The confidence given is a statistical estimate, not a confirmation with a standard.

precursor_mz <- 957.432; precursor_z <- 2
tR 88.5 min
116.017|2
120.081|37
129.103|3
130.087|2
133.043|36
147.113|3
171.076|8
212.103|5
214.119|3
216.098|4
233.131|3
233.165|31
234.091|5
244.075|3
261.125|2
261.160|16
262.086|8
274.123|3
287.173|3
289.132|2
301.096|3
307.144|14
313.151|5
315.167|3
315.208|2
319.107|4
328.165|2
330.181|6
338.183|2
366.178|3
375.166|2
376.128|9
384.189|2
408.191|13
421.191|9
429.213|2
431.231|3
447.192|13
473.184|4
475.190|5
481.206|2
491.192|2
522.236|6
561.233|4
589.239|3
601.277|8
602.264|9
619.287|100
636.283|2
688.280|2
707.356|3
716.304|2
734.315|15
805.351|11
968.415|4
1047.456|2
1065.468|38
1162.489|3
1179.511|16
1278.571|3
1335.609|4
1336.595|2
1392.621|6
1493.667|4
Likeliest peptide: FLC[+57.0215]TGGVNPYADPNTC[+57.0215]K (almost certain, 99%)
Modified residues: carbamidomethylation on C3 and carbamidomethylation on C16 | Molecular formula: C82H124N22O27S2 | Monoisotopic mass: 1912.8448 Da | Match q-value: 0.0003 | From protein: Complement factor B (CFB, A0A8C0RS56)
Fragment matches:
120.081,F immonium
129.103,y1-H2O
130.087,y1-NH3
133.043,C(cam) immonium
147.113,y1
212.103,NP internal
214.119,VN internal
216.098,NT internal
233.165,a2
234.091,C[+57.0215]T-CO internal
244.075,C[+57.0215]T-H2O internal
261.125,PY internal
261.160,b2
262.086,C[+57.0215]T internal
274.123,LC[+57.0215] internal
289.132,y2-H2O
301.096,C[+57.0215]TG-H2O internal
307.144,y2
313.151,PNT internal
315.167,TGGV internal
319.107,C[+57.0215]TG internal
375.166,NPY internal
376.128,NTC[+57.0215] internal
408.191,y3
421.191,b3
473.184,PNTC[+57.0215] internal
522.236,b4
601.277,y5-H2O
602.264,y5-NH3
619.287,y5
636.283,b6
716.304,y6-H2O
734.315,y6
805.351,y7
968.415,y8
1047.456,y9-H2O
1065.468,y9
1162.489,y10-NH3
1179.511,y10
1278.571,y11
1335.609,y12
1392.621,b13
1493.667,y14

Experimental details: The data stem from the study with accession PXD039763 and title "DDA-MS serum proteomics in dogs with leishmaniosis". The material is from Canis lupus familiaris. Experimental condition: material: serum; extract: SCX elution 100 mM NH4HCO3. The protease used was trypsin. Analysis was carried out on Q Exactive.